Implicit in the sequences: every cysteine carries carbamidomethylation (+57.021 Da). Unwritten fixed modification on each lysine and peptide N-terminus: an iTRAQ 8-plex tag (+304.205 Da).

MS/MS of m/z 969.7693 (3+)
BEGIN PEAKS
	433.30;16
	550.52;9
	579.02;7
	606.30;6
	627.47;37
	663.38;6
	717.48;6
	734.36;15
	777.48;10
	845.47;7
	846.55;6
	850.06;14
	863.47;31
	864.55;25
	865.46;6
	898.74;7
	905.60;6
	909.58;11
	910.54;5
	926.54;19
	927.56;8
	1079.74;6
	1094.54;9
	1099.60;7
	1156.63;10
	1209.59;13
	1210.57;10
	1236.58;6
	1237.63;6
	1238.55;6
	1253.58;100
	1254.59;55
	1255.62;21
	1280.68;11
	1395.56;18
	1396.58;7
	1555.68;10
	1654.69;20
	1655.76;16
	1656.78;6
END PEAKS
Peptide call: QTENSTEDADCVPGHVEQNTSER [99%]
Modifications: only the fixed ones; Calculated monoisotopic mass: 2906.2891 Da; Precursor mass error: -1.1 ppm; Intensity explained: 78%; Bonds covered: 14 of 22; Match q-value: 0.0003
Marked peaks: b1 433.30 | y9++ 550.52 | y10++ 579.02 | y5 606.30 | y11++ 627.47 | b3 663.38 | y6-NH3 717.48 | y6 734.36 | b4 777.48 | y7-H2O 845.47 | y15++ 850.06 | y7 863.47 | b7 1094.54 | y9 1099.60 | y10 1156.63 | b8 1209.59 | b8 iso1 1210.57 | y11-NH3 1236.58 | y11-NH3 iso1 1237.63 | y11 1253.58 | y11 iso1 1254.59 | b9 1280.68 | b10 1395.56 | b10 iso1 1396.58 | b11 1555.68 | b12 1654.69 | b12 iso1 1655.76

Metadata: Organism(s): Rattus rattus. Sample details: material: INS-1E insulinoma cells; strain: INS-1E. The peptides come from proteins digested with trypsin. Measured on LTQ Orbitrap Velos (CID). Low-resolution MS/MS; allow 0.5 m/z on fragment masses.